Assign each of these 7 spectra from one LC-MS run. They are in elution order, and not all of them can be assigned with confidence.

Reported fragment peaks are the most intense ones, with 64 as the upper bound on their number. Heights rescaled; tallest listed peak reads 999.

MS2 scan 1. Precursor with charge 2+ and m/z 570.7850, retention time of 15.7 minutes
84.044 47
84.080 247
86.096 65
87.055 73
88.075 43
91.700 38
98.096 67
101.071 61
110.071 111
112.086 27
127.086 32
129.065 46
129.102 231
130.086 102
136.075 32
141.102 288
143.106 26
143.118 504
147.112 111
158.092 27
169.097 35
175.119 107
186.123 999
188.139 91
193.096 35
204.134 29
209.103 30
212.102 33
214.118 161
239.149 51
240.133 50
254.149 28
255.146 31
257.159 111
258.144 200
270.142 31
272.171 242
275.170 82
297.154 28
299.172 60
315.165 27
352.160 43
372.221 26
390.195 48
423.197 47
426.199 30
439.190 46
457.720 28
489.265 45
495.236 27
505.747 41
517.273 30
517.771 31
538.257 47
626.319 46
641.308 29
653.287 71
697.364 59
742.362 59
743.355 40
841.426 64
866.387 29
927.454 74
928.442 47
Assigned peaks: 84.044: immonium E-H2O, 84.080: immonium K-NH3, 87.055: a1+, 101.071: immonium Q, 110.071: immonium H, 129.102: y1-H2O+, 130.086: y1-NH3+, 147.112: y1+, 186.123: a2+, 214.118: b2+, 257.159: y2-H2O+, 258.144: y2-NH3+, 275.170: y2+, 297.154: b3-H2O+, 315.165: b3+, 352.160: internal HVD, 390.195: y3+, 423.197: internal AHVD, 426.199: b4-H2O+, 439.190: internal TEAH, 489.265: y4+, 626.319: y5+, 697.364: y6+, 866.387: b8+, 927.454: y8+
Best match: [Carbamidomethyl]-GVTEAHVDQK (prob. 0.70) or another sequence or form (prob. 0.30)

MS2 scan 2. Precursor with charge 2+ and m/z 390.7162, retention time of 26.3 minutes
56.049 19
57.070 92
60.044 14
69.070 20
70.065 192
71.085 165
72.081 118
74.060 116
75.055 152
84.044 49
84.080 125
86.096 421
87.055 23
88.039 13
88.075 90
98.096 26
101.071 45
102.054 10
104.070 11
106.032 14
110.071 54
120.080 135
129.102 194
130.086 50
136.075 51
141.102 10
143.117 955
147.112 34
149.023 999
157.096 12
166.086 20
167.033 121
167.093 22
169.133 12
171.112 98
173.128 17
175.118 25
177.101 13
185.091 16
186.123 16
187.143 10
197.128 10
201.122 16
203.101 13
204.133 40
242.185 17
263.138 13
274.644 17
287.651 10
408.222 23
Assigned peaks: 74.060: immonium T, 84.080: immonium K-NH3, 86.096: immonium L/I, 120.080: immonium F, 129.102: y1-H2O+, 130.086: y1-NH3+, 143.117: a2+, 147.112: y1+, 171.112: b2+, 186.123: y2-H2O+, 204.133: y2+, 408.222: y4+
Best match: GITTGFGK (prob. 0.35) or another sequence or form (prob. 0.65)

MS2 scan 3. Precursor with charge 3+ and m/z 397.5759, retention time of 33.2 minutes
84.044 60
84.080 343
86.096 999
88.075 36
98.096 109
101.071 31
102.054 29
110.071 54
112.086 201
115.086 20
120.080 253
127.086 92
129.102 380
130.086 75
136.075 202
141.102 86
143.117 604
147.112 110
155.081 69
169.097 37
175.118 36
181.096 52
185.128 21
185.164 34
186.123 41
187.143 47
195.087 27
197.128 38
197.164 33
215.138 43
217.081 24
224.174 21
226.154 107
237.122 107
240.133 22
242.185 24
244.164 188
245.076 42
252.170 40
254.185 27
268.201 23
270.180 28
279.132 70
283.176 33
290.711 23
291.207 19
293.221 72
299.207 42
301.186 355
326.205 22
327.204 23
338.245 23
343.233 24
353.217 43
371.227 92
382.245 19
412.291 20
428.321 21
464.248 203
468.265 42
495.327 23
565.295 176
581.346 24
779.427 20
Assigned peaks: 84.080: immonium K-NH3, 86.096: immonium L/I, 127.086: internal GP-CO, 129.102: y1-H2O+, 130.086: y1-NH3+, 136.075: immonium Y, 141.102: b2-H2O++, 143.117: a1+, 147.112: y1+, 155.081: internal GP, 187.143: internal LT-CO, 197.128: internal LT-H2O, 215.138: internal LT, 226.154: y2-H2O+, 242.185: internal KL, 244.164: y2+, 283.176: y3-H2O+, 299.207: b2+, 301.186: y3+, 343.233: internal KLT, 412.291: b3+, 464.248: y4+, 495.327: b4-H2O+, 565.295: y5+, 779.427: y7+
Best match: [Carbamidomethyl]-IKLTITYGPK (prob. 0.70) or another sequence or form (prob. 0.30)

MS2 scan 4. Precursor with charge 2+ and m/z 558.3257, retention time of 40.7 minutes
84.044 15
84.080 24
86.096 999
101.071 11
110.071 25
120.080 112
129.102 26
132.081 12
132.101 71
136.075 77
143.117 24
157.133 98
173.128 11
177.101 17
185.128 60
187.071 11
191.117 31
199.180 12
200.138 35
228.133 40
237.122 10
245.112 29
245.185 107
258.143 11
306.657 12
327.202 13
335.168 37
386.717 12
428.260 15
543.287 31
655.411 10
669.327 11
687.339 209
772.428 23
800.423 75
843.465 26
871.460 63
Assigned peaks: 86.096: immonium L/I, 132.101: y1+, 157.133: internal IA-CO, 185.128: internal IA, 245.185: y2+, 258.143: internal SGI, 306.657: b6-H2O++, 335.168: b7-H2O++, 428.260: b4+, 543.287: b5+, 669.327: b7-H2O+, 687.339: b7+, 772.428: a8+, 800.423: b8+, 843.465: a9+, 871.460: b9+
Best match: RTAVDSGIALL (prob. 0.99)
Error: +2.0 ppm
Backbone bonds with an ion: 6 of 10
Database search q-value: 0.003
Peptide ends: one end was not made by the enzyme

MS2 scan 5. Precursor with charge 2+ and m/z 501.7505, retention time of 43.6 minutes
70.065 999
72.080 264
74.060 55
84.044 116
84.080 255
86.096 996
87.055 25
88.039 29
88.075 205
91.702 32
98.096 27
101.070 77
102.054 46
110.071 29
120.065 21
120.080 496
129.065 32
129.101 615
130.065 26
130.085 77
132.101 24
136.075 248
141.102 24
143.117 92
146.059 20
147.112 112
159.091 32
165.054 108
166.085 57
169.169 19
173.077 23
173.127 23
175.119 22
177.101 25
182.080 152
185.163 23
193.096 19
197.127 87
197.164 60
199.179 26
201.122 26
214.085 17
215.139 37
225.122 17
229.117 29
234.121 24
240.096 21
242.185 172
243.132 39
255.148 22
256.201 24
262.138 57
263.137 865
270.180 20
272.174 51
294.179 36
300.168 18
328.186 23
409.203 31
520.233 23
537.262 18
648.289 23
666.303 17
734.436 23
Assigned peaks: no assignments
Best match: none found

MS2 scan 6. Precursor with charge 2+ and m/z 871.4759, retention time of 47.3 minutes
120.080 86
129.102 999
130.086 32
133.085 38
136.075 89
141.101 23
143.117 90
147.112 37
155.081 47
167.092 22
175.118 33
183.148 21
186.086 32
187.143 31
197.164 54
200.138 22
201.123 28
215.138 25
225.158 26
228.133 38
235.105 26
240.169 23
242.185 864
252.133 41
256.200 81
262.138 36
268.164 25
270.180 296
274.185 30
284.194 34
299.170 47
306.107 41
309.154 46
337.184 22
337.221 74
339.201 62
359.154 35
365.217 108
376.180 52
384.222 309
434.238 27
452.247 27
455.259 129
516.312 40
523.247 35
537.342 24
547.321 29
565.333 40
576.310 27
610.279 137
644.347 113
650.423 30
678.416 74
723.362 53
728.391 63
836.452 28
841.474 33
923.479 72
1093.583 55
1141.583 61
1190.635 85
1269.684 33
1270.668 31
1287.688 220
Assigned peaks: 120.080: immonium F, 129.102: a1+, 130.086: y1-NH3+, 147.112: y1+, 155.081: internal PG, 186.086: internal NA, 200.138: internal LN-CO, 201.123: internal IS, 228.133: internal LN, 235.105: internal SF, 242.185: a2+, 252.133: internal PPG, 262.138: y2+, 268.164: internal PGI, 270.180: b2+, 299.170: internal LNA, 359.154: y3-NH3+, 365.217: internal PPGI, 376.180: y3+, 384.222: b3+, 452.247: internal PPGIS, 455.259: b4+, 523.247: y4+, 565.333: internal PPGISL, 610.279: y5+, 644.347: y12++, 723.362: y6+, 836.452: y7+, 923.479: y8+, 1093.583: y10+, 1190.635: y11+, 1269.684: y12-H2O+, 1270.668: y12-NH3+, 1287.688: y12+
Best match: [Carbamidomethyl]-VLNAPPGISLISFNDK (prob. 0.75) or another sequence or form (prob. 0.25)

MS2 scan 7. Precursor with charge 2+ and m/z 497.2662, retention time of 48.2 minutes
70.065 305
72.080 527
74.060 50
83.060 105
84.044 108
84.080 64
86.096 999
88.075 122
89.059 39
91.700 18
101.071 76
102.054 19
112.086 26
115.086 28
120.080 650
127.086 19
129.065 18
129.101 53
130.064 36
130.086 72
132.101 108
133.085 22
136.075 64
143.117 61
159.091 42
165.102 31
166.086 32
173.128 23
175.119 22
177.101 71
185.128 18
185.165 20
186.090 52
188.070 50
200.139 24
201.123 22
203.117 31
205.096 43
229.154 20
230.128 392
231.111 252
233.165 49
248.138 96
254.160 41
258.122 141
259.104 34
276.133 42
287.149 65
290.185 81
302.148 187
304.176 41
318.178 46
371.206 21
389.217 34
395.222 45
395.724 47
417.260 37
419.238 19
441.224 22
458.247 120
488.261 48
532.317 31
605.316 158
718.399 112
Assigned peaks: no assignments
Best match: unidentified

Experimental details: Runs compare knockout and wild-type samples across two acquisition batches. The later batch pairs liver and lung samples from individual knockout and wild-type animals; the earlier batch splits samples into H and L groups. Conditions of this sample: genotype: wild type. The protease used was trypsin. Fragmentation = HCD.